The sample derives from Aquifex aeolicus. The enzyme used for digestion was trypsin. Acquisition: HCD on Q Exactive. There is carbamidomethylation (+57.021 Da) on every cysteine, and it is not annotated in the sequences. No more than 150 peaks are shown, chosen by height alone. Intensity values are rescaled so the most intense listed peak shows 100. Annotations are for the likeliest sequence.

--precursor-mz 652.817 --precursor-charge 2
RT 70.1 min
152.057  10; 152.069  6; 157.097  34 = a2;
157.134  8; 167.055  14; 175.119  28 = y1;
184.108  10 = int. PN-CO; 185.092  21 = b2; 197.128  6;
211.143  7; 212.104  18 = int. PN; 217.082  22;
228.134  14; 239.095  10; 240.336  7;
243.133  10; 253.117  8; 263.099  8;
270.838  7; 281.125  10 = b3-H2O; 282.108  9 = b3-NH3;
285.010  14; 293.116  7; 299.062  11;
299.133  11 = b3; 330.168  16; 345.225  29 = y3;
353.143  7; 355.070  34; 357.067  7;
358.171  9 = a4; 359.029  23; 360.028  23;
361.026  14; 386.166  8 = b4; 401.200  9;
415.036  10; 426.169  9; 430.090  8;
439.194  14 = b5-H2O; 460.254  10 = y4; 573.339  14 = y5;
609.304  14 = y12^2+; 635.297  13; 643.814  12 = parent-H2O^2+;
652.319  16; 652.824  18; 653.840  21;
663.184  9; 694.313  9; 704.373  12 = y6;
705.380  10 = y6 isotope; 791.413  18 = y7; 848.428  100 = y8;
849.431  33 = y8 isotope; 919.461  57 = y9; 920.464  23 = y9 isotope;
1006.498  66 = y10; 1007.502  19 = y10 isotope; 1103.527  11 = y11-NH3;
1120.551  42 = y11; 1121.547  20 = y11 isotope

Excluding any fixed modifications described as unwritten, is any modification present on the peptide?
No, none.

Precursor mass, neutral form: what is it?
1303.619 Da; that is (m/z − 1.00728) times 2.

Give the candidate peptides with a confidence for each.
SPNSAGSMIDAVR
Est. probability: 0.99

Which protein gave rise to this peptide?
Myo-inositol-1-phosphate synthase GAPDH-like domain-containing protein (aq_1763, O67641), residues 304 to 316.

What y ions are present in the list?
y1, y3, y4, y5, y6, y7, y8, y9, y10, y11 and y12.